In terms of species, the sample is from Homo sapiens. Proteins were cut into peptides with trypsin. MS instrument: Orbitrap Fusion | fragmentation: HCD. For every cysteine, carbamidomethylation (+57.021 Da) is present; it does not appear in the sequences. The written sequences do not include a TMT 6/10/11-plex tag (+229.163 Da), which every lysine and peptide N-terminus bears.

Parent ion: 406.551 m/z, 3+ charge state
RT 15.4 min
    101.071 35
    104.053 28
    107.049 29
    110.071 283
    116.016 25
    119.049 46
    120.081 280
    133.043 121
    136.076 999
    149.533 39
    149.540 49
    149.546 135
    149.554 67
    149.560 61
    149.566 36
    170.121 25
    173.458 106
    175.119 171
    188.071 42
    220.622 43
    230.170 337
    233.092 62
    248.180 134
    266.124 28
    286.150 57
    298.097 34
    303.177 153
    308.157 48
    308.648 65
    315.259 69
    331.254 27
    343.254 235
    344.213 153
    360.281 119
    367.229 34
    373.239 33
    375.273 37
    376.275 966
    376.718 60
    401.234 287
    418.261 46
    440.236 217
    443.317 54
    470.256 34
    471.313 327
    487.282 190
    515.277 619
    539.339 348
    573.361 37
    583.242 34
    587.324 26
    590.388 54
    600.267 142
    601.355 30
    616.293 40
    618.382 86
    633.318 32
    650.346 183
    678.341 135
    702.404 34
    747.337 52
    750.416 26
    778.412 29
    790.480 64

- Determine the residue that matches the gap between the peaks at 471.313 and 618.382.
  The distance between the peaks is 147.069, which fits the residue mass of phenylalanine (F), 147.068.

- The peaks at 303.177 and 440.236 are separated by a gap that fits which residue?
  The step is 137.059; histidine (H) has residue mass 137.059 and matches it.

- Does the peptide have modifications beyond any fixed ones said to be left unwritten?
  No.

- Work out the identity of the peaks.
  175.119	y1 +R
303.177	y2 +Q
440.236	y3 +H
220.622	y3 2+
600.267	y4 +C
747.337	y5 +F
343.254	b1 +L
471.313	b2 +Q
618.382	b3 +F
778.412	b4 +C
286.150	y2-NH3
583.242	y4-NH3
601.355	b3-NH3
315.259	a1
443.317	a2
590.388	a3
750.416	a4
101.071	immonium Q
110.071	immonium H
120.081	immonium F
133.043	immonium C(cam)
230.170	whole tag

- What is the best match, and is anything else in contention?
    LQFCHQR: 99%

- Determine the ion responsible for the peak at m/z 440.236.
  It is y3 at m/z 440.236: the last 3 residues (HQR), charge 1+.